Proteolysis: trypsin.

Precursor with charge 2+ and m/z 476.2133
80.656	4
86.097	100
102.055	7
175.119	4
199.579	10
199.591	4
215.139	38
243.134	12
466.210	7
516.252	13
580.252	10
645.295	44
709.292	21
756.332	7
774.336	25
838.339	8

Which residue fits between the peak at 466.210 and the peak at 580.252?
The gap comes to 114.042. The residue that fits is asparagine (N), residue mass 114.043.

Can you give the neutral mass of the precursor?
950.412 Da. Working: subtract the proton mass 1.00728 from the m/z, then multiply by 2.

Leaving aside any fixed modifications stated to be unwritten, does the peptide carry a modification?
Yes, the peptide has oxidation on M7.

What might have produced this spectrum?
IEENGSM[Oxidation]R [secure]

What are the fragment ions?
- y1 +R, 175.12
- y4 +GSM[Oxidation], 466.21
- y5 +N, 580.25
- y6 +E, 709.29
- y7 +E, 838.34
- b2 +IE, 243.13
- y5-CH4SO, 516.25
- y6-CH4SO, 645.30
- y7-CH4SO, 774.34
- a2, 215.14
- imm(L/I), 86.10
- imm(E), 102.06

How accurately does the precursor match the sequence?
That is an error of -0.7 ppm, since the calculated m/z is 476.2136.

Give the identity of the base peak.
The signal at m/z 86.097 corresponds to imm(L/I), namely the immonium ion of leucine or isoleucine.

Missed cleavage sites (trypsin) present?
No, none.